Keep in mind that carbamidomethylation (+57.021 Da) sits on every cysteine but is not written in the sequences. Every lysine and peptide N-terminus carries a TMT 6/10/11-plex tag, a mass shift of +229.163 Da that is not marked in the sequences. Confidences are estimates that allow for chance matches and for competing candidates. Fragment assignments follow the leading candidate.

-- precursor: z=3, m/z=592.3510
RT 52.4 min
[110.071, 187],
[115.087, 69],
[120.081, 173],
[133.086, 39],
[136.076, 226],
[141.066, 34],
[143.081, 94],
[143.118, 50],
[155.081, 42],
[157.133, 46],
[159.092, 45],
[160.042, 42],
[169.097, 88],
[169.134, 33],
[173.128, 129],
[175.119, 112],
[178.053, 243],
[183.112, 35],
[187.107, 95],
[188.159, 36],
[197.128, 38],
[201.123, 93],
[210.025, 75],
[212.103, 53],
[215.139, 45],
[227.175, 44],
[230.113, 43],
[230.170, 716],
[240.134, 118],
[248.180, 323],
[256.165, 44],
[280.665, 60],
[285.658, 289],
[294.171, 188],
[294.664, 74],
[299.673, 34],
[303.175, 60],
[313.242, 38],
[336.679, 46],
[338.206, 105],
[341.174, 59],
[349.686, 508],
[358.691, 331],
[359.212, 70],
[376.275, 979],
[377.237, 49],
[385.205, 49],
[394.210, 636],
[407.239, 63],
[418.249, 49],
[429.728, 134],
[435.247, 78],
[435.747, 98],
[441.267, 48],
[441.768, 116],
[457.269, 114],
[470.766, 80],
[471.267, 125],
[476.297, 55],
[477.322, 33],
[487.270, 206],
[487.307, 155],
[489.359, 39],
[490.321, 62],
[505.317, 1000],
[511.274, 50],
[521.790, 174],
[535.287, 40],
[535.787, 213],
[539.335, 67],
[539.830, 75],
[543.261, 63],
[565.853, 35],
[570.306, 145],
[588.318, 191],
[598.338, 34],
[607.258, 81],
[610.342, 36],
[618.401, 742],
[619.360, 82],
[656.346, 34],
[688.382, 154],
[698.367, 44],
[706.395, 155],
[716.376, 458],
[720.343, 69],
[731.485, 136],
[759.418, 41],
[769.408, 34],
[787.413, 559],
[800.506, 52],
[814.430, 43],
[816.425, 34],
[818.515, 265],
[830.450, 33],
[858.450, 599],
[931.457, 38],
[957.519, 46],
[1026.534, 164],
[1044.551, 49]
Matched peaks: 376.275 y1 +K; 505.317 y2 +E; 618.401 y3 +L; 731.485 y4 +L; 818.515 y5 +S; 359.212 b1 +E; 487.270 b2 +Q; 588.318 b3 +T; 716.376 b4 +Q; 787.413 b5 +A; 858.450 b6 +A; 957.519 b7 +V; 1044.551 b8 +S; 487.307 y2-18; 800.506 y5-18; 570.306 b3-18; 698.367 b4-18; 769.408 b5-18; 1026.534 b8-18; 688.382 a4; 759.418 a5; 830.450 a6; 115.087 internal-AA-28; 143.081 internal-AA; 169.097 internal-VS-18; 173.128 internal-SL-28; 183.112 internal-SL-18; 187.107 internal-VS; 201.123 internal-SL; 212.103 internal-QT-18; 227.175 internal-LL; 230.113 internal-QT; 230.170 whole tag
Ranked matches:
1. EQTQAAVSLLEK	very strong
Monoisotopic mass: 1774.0242 Da; Precursor mass error: +3.9 ppm; Cleavages seen: 11 of 11; Measured neutral mass: 1774.031 Da

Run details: Digestion: trypsin.